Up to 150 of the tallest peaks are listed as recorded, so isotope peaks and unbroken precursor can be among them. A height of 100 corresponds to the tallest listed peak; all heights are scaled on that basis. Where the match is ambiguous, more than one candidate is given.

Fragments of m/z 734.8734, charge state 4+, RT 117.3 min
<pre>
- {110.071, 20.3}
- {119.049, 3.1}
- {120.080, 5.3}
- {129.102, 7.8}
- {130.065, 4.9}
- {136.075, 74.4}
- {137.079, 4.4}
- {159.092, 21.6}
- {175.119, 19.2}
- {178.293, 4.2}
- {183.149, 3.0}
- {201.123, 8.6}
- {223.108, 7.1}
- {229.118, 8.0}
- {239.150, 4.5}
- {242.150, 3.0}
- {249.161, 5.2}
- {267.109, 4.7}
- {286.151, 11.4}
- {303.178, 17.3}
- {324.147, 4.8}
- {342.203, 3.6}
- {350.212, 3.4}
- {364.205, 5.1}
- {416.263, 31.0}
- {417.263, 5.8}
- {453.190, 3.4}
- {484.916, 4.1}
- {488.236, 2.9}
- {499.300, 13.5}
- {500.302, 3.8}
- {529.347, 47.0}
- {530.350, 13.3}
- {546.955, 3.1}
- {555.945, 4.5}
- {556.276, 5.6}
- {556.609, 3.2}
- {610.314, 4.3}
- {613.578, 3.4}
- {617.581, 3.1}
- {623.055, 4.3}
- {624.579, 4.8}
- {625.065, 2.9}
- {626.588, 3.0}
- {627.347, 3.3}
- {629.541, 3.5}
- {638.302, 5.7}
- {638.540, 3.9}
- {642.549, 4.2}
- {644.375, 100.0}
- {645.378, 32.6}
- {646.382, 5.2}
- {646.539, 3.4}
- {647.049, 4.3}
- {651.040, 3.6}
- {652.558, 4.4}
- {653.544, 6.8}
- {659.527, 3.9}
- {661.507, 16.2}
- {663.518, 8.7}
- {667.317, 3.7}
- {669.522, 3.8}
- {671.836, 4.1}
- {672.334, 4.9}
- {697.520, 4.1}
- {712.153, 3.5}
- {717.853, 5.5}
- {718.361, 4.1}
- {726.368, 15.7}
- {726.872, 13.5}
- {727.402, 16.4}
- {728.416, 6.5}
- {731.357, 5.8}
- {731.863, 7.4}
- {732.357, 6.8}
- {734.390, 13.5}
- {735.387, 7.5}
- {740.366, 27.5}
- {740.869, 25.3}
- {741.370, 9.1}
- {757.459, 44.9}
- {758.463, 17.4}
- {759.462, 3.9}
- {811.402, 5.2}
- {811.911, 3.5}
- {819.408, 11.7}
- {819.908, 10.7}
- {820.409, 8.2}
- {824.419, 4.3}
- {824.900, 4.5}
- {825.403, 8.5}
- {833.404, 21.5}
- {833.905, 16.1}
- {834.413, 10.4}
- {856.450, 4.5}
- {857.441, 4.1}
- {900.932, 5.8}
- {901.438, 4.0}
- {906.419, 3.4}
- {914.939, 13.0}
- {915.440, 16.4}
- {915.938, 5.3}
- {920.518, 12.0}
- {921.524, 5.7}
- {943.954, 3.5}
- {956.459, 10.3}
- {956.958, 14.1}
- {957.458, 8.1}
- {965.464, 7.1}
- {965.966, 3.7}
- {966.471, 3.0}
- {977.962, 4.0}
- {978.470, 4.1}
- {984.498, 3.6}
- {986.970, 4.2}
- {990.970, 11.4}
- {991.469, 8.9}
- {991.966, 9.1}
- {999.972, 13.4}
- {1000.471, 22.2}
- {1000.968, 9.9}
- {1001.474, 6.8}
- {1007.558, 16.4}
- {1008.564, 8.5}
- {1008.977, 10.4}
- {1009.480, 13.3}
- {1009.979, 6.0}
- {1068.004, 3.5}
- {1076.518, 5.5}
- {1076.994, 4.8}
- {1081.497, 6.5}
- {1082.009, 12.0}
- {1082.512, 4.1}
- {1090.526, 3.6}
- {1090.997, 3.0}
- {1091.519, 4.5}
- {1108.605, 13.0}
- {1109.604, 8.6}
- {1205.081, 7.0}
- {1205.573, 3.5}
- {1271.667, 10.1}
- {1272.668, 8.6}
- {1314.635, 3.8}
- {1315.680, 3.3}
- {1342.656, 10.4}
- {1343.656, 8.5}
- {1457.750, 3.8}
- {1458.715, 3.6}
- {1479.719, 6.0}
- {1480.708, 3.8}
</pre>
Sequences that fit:
#1 VRKDIDEQTQEHWYTSYIDLLQR: 0.99
Modifications: none | Chemical formula: C130H198N36O42 | Explained intensity: 71% | Backbone bonds with an ion: 15 of 22 | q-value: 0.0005 | Protein match: GATOR2 complex protein WDR24 (WDR24, Q96S15) | Species: Homo sapiens
Peak labels:
- 110.071: imm. H
- 120.080: b2-NH3²⁺
- 136.075: imm. Y
- 137.079: imm. Y+i
- 159.092: imm. W
- 175.119: y1
- 201.123: internal DI-CO
- 229.118: internal DI
- 239.150: b2-NH3
- 242.150: internal LQ
- 267.109: internal EH
- 303.178: y2
- 324.147: internal HW
- 342.203: internal IDL
- 364.205: b6²⁺
- 416.263: y3
- 417.263: y3+i
- 453.190: internal EHW
- 499.300: b4
- 500.302: b4+i
- 529.347: y4
- 530.350: y4+i
- 555.945: b13³⁺
- 556.276: b13³⁺+i
- 556.609: b13³⁺+2i
- 627.347: y5-NH3
- 644.375: y5
- 645.378: y5+i
- 646.382: y5+2i
- 671.836: b11²⁺
- 672.334: b11²⁺+i
- 731.357: b12-H2O²⁺
- 731.863: b12-H2O²⁺+i
- 740.366: b12²⁺
- 740.869: b12²⁺+i
- 741.370: b12²⁺+2i
- 757.459: y6
- 758.463: y6+i
- 759.462: y6+2i
- 824.900: b13-NH3²⁺
- 825.403: b13-NH3²⁺+i
- 833.404: b13²⁺
- 833.905: b13²⁺+i
- 834.413: b13²⁺+2i
- 856.450: b7
- 906.419: b14-NH3²⁺
- 914.939: b14²⁺
- 915.440: b14²⁺+i
- 915.938: b14²⁺+2i
- 920.518: y7
- 921.524: y7+i
- 956.459: b15-H2O²⁺
- 956.958: b15-NH3²⁺
- 957.458: b15-NH3²⁺+i
- 965.464: b15²⁺
- 965.966: b15²⁺+i
- 966.471: b15²⁺+2i
- 999.972: b16-H2O²⁺
- 1000.471: b16-NH3²⁺
- 1000.968: b16-NH3²⁺+i
- 1001.474: b16-NH3²⁺+2i
- 1007.558: y8
- 1008.564: y8+i
- 1008.977: b16²⁺
- 1009.480: b16²⁺+i
- 1009.979: b16²⁺+2i
- 1081.497: b17-H2O²⁺
- 1082.009: b17-NH3²⁺
- 1082.512: b17-NH3²⁺+i
- 1108.605: y9
- 1109.604: y9+i
- 1271.667: y10
- 1272.668: y10+i
- 1342.656: b11
- 1343.656: b11+i
- 1457.750: y11
- 1479.719: b12

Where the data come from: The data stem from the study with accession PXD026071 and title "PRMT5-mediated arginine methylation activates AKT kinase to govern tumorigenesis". The analysed material came from Homo sapiens. HA-AKT1 immunoprecipitated from transfected HEK293T cells, SDS-PAGE band excised, trypsin digested; EASY nLC 1200, C18 50 cm column, 180 min gradient; Orbitrap Fusion Lumos DDA with HCD; MaxQuant search. Experimental condition: strain: HEK293T; material: cells; genotype: HA-AKT1 overexpression; time: 48 h post transfection; extract: HA immunoprecipitation, AKT1 gel band. The digestion used trypsin. Fragmentation: HCD; instrument: Orbitrap Fusion Lumos.